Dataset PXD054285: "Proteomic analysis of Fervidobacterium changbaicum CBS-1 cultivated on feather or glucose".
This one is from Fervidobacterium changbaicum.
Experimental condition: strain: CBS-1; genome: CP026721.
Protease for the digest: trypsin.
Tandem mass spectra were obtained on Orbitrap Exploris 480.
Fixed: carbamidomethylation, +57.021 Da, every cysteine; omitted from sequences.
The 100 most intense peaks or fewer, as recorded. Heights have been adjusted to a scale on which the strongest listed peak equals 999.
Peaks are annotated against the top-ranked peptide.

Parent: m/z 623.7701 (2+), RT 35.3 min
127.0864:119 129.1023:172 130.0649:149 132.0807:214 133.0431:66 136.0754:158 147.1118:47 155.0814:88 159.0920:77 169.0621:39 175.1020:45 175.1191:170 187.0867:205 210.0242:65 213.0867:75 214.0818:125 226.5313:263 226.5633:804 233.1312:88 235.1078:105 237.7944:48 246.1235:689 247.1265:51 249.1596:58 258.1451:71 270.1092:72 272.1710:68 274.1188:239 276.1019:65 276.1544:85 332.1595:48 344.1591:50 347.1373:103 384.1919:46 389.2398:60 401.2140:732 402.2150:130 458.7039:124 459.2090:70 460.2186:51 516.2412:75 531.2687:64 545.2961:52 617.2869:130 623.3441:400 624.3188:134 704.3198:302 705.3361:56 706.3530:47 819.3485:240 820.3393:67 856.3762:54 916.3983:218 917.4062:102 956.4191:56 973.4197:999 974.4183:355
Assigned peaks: 127.0864 GP-CO internal, 155.0814 GP internal, 159.0920 imm. W, 175.1191 y1, 213.0867 PD internal, 246.1235 a2, 247.1265 a2 isotope, 270.1092 GPD internal, 274.1188 b2, 384.1919 y3-NH3, 401.2140 y3, 402.2150 y3 isotope, 458.7039 y8(2+), 459.2090 y8(2+) isotope, 516.2412 y4, 617.2869 y5, 704.3198 y6, 819.3485 y7, 916.3983 y8, 917.4062 y8 isotope, 973.4197 y9, 974.4183 y9 isotope
Top candidate: SWGPDSTDPER - 99%
PTMs: none
Elemental formula: C52H75N15O21
Theoretical neutral mass: 1245.5262 Da
Explained intensity: 55%
From protein: ABC transporter permease (CBS1_06685, A0ABX5QSN2)
Species: Fervidobacterium changbaicum